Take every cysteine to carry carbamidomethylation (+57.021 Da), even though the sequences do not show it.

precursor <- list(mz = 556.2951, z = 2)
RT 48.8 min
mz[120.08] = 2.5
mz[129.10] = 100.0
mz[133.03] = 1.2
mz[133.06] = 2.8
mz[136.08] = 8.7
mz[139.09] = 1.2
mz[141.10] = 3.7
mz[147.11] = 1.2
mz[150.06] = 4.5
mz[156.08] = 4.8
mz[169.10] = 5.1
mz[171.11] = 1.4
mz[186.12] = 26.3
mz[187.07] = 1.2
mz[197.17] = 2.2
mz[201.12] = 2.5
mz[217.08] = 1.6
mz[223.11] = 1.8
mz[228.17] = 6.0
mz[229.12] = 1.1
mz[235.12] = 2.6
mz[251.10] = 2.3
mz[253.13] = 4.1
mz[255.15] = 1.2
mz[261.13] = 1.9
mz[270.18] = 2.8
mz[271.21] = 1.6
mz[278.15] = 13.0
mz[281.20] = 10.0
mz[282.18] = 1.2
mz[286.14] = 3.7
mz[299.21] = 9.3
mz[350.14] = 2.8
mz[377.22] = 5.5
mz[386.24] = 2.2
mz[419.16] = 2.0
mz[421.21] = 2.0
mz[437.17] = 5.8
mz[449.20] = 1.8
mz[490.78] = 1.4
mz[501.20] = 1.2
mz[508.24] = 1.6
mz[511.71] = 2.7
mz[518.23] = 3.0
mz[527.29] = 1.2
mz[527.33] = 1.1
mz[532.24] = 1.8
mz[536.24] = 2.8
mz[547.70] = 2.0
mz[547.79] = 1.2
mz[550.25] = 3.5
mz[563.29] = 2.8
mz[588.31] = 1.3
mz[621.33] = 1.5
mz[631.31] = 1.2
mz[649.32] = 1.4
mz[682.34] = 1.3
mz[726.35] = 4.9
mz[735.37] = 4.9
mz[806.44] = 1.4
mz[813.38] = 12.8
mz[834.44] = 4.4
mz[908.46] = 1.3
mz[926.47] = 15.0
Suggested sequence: GKLSYGEVKM
Match confidence: 0.99
Molecular formula: C49H82N12O15S
Mass error: +1.2 ppm
Explained intensity: 51%
Bonds covered: 7 of 9
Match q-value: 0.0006
Taxon: Trichoplusia ni
Neutral mass: 1110.576 Da
Peptide ends: one end was not made by the enzyme
Stretches of unproven order: G1-K2, G6-E7
Fragment annotation:
mz[120.08] = 2.5 ?
mz[129.10] = 100.0 ?
mz[133.03] = 1.2 ?
mz[133.06] = 2.8 ?
mz[136.08] = 8.7 imm Y
mz[139.09] = 1.2 ?
mz[141.10] = 3.7 ?
mz[147.11] = 1.2 ?
mz[150.06] = 4.5 y1
mz[156.08] = 4.8 ?
mz[169.10] = 5.1 b2-NH3
mz[171.11] = 1.4 ?
mz[186.12] = 26.3 b2
mz[187.07] = 1.2 internal GE
mz[197.17] = 2.2 ?
mz[201.12] = 2.5 internal LS
mz[217.08] = 1.6 ?
mz[223.11] = 1.8 internal SY-CO
mz[228.17] = 6.0 internal VK
mz[229.12] = 1.1 internal EV
mz[235.12] = 2.6 ?
mz[251.10] = 2.3 internal SY
mz[253.13] = 4.1 ?
mz[255.15] = 1.2 ?
mz[261.13] = 1.9 y2-NH3
mz[270.18] = 2.8 ?
mz[271.21] = 1.6 a3
mz[278.15] = 13.0 y2
mz[281.20] = 10.0 b3-H2O
mz[282.18] = 1.2 b3-NH3
mz[286.14] = 3.7 internal GEV
mz[299.21] = 9.3 b3
mz[350.14] = 2.8 internal YGE
mz[377.22] = 5.5 y3
mz[386.24] = 2.2 b4
mz[419.16] = 2.0 ?
mz[421.21] = 2.0 internal LSYG
mz[437.17] = 5.8 internal SYGE
mz[449.20] = 1.8 internal YGEV
mz[490.78] = 1.4 ?
mz[501.20] = 1.2 ?
mz[508.24] = 1.6 ?
mz[511.71] = 2.7 ?
mz[518.23] = 3.0 ?
mz[527.29] = 1.2 ?
mz[527.33] = 1.1 ?
mz[532.24] = 1.8 ?
mz[536.24] = 2.8 ?
mz[547.70] = 2.0 ?
mz[547.79] = 1.2 parent-NH3^2
mz[550.25] = 3.5 ?
mz[563.29] = 2.8 y5
mz[588.31] = 1.3 b6-H2O
mz[621.33] = 1.5 ?
mz[631.31] = 1.2 ?
mz[649.32] = 1.4 ?
mz[682.34] = 1.3 ?
mz[726.35] = 4.9 y6
mz[735.37] = 4.9 b7
mz[806.44] = 1.4 a8
mz[813.38] = 12.8 y7
mz[834.44] = 4.4 b8
mz[908.46] = 1.3 y8-H2O
mz[926.47] = 15.0 y8

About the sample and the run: The sample analysed here came from Trichoplusia ni. The sample: strain: High Five cells; material: purified recombinant human UBR4/KCMF1/CALM1 complex with copurified insect proteins; extract: HisTrap affinity and size-exclusion purification. For digestion, Asp-N was used. Instrument: Orbitrap Exploris 480, HCD.